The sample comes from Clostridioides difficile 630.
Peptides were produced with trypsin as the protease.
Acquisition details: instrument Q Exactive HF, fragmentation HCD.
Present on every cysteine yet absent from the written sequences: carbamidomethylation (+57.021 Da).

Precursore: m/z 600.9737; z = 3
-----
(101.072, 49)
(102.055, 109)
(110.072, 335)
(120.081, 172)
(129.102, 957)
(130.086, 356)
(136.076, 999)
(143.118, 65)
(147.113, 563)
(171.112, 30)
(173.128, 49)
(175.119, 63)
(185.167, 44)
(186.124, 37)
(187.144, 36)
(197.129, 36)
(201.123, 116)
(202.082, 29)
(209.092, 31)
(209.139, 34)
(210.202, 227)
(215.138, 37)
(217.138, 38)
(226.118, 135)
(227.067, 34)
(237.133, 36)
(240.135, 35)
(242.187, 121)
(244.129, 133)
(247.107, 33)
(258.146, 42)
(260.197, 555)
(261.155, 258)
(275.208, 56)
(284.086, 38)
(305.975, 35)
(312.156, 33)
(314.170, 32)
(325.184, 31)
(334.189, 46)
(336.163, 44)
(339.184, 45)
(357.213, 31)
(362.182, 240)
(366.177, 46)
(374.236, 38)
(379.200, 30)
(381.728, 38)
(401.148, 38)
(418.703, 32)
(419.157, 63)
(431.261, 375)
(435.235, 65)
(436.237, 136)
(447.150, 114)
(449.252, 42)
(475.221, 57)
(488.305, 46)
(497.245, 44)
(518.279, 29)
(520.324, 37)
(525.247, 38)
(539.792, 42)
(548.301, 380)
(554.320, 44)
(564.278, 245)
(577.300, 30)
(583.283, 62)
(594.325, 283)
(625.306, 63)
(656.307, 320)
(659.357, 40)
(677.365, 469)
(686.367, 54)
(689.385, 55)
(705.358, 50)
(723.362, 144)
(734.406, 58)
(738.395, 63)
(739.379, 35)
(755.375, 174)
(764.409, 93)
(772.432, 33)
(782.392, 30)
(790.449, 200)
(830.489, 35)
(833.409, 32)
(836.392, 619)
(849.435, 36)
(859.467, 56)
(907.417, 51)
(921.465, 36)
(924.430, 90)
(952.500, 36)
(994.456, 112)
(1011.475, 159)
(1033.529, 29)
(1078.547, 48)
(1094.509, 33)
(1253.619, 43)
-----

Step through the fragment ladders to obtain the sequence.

The 3+ precursor ion, m/z 600.9737, has neutral mass 1799.899 Da.

y series (read from the C-terminus; start 19.018, water plus a proton):
y1 147.113: +128.095 = K
y2 261.155: +114.042 = N
y3 374.236: +113.081 = L/I
y4 431.261: +57.025 = G
y5 594.325: +163.064 = Y
y6 723.362: +129.037 = E
y8 924.430: +201.068 = a gap that fits N + S (order open)
y9 1011.475: +87.045 = S
y11 1253.619: +242.144 = a gap that fits E + L/I, or K + N (order open)
From the last y ion to the whole peptide (MH+): 547.29 = a gap, left open

b series | from N-terminus | start H+ (1.007):
b? 449.252: +448.245 = a gap, left open
b? 677.365: +228.113 = a gap that fits D + L/I, or E + V, or M + P (order open)
b? 790.449: +113.084 = L/I
b? 1078.547: +288.098 = a gap that fits C(+57.02) + Q (order open)

b 449.252 plus y 1253.619 differs from the neutral mass plus two protons by 99.04 = V
b 677.365 plus y 1253.619 differs from the neutral mass plus two protons by 129.07 = E

These singly charged ions give only part of the sequence: [448.245 Da]VELS[201.068 Da]EYGLNK. L is written for L/I.

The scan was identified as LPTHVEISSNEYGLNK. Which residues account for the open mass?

448.245: LPTH, 448.243 by calculation
201.068: SN, 201.075 by calculation
The whole peptide comes to 1799.905 Da, against 1799.899 measured.

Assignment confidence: confident
Identified fragments: 147.113 [y1+], 261.155 [y2+], 374.236 [y3+], 431.261 [y4+], 594.325 [y5+], 723.362 [y6+], 362.182 [y6++], 924.430 [y8+], 1011.475 [y9+], 1253.619 [y11+], 449.252 [b4+], 677.365 [b6+], 339.184 [b6++], 790.449 [b7+], 1078.547 [b10+], 129.102 [y1-H2O+], 130.086 [y1-NH3+], 244.129 [y2-NH3+], 357.213 [y3-NH3+], 577.300 [y5-NH3+], 705.358 [y6-H2O+], 907.417 [y8-NH3+], 994.456 [y9-NH3+], 497.245 [y9-H2O++], 659.357 [b6-H2O+], 772.432 [b7-H2O+], 859.467 [b8-H2O+], 143.118 [GL-CO internal], 171.112 [GL internal], 173.128 [IS-CO internal], 201.123 [IS internal], 202.082 [SN internal], 209.139 [HV-CO internal], 237.133 [HV internal], 366.177 [HVE internal], 435.235 [PTHV internal], 564.278 [PTHVE internal], 102.055 [E immonium], 110.072 [H immonium], 136.076 [Y immonium]